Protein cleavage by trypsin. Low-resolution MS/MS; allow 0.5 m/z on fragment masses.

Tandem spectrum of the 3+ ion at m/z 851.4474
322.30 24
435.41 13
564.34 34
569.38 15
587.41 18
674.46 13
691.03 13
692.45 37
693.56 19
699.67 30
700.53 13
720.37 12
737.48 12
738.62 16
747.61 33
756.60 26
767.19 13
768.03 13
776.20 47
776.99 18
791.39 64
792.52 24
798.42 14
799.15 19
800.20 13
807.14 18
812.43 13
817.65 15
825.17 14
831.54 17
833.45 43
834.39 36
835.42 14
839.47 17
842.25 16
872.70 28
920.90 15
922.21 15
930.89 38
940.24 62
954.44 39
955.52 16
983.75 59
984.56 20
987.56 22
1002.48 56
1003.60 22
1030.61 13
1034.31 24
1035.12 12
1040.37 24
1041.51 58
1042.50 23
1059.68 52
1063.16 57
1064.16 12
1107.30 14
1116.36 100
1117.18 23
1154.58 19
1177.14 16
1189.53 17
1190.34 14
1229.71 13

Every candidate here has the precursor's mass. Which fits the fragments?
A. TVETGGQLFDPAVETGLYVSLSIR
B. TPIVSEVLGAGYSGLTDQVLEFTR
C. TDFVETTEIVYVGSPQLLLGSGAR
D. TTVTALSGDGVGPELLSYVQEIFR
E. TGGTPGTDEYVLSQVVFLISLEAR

Answer: D
Matched b and y fragment ions: 2 for A, 2 for B, 2 for C, 18 for D and 2 for E.

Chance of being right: 0.99
Fragment annotation: b22^2 at 1116.36, y6 at 791.39, y17^2 at 940.24, y18^2 at 983.75, y8 at 1041.51, b11 at 1002.48, b21^2 or b12 at 1059.68, y13^2 at 776.20, y7 at 954.44, b19^2 at 930.89, y5 at 692.45, y4 at 564.34, y12^2 at 747.61, b16^2 at 756.60, y19^2 at 1040.37, y2 at 322.30, y6+i at 792.52, y8+i at 1042.50, b11+i at 1003.60, y9 at 1154.58, y5+i at 693.56, b6 at 587.41, b23^2 at 1189.53, y7+i at 955.52, b19-H2O^2 at 922.21, b22-H2O^2 at 1107.30, b15-H2O^2 at 691.03, y3 at 435.41, b7 at 674.46